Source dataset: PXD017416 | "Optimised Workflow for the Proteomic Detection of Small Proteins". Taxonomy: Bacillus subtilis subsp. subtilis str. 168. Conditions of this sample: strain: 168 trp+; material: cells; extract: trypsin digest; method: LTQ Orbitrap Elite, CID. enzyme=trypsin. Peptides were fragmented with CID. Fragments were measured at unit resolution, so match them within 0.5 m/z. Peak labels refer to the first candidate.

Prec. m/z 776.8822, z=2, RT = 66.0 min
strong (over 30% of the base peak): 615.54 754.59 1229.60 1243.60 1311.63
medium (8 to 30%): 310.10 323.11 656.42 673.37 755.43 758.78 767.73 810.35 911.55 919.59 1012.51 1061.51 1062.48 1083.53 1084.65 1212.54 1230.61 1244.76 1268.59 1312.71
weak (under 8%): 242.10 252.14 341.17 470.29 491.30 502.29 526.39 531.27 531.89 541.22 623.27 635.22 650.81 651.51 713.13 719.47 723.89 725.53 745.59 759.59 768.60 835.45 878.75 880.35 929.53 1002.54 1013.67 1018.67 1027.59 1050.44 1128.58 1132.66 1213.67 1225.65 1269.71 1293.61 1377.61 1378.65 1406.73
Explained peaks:
1243.60: b11
1311.63: y11
1212.54: y10
1083.53: y9
767.73: p-H2O++
656.42: y11++
1012.51: y8
310.10: y2
1244.76: b11 isotope
911.55: y7
810.35: y6
1312.71: y11 isotope
323.11: b3-H2O
673.37: y5
1084.65: y9 isotope
1027.59: b9
526.39: y4
341.17: b3
242.10: b2
880.35: b8
470.29: b4
1213.67: y10 isotope
1128.58: b10
541.22: b5
725.53: b7-H2O
1293.61: y11-H2O
1225.65: b11-H2O
1013.67: y8 isotope
Candidates, best first: {"[+57.0215]-AIVEATTHFTDYK": "75%", "other": "25%"}